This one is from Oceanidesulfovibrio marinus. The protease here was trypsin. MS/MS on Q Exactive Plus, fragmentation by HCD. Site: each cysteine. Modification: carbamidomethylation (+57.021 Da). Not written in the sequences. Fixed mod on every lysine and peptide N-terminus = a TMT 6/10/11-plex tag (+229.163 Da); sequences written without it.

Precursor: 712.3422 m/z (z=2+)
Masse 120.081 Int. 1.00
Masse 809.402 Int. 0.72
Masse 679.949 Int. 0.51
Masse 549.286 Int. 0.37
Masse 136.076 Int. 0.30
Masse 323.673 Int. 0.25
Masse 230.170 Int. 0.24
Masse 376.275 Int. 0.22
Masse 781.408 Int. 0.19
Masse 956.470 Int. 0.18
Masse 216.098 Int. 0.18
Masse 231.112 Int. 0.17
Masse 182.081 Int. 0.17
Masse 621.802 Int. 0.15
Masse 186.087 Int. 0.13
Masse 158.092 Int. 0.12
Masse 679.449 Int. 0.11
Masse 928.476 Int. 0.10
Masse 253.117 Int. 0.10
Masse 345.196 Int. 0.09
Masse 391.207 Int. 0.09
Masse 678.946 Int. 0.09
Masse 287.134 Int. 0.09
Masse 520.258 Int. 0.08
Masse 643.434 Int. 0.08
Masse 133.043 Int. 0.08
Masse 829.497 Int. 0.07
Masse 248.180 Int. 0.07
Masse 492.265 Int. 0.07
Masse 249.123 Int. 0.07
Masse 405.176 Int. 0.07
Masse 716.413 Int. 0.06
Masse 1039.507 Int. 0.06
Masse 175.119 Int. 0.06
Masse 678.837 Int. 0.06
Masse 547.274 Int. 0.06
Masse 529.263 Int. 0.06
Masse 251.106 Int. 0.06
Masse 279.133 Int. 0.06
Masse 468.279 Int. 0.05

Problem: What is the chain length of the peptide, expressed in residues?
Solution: Number of residues: 10.

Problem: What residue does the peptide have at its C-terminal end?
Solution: Y, tyrosine.

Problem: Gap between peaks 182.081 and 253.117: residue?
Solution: For a gap of 71.036, the match is alanine (A), with residue mass 71.037.

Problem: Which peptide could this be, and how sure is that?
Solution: DFGPYFTNAY (confident, 99%)

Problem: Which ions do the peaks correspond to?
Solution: 120.081 = imm(F) | 136.076 = imm(Y) | 158.092 = int. NA-CO | 182.081 = y1 | 186.087 = int. NA | 216.098 = int. TN | 230.170 = tag ion | 231.112 = int. FT-H2O | 249.123 = int. FT | 253.117 = y2 | 287.134 = int. TNA | 345.196 = b1 | 492.265 = b2 | 549.286 = b3 | 781.408 = a5 | 809.402 = b5 | 928.476 = a6 | 956.470 = b6 | 1039.507 = b7-H2O

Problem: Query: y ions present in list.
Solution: y1 and y2.

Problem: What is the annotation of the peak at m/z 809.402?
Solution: Ion b5 is the peak at m/z 809.402: the first 5 residues (DFGPY), charge 1+.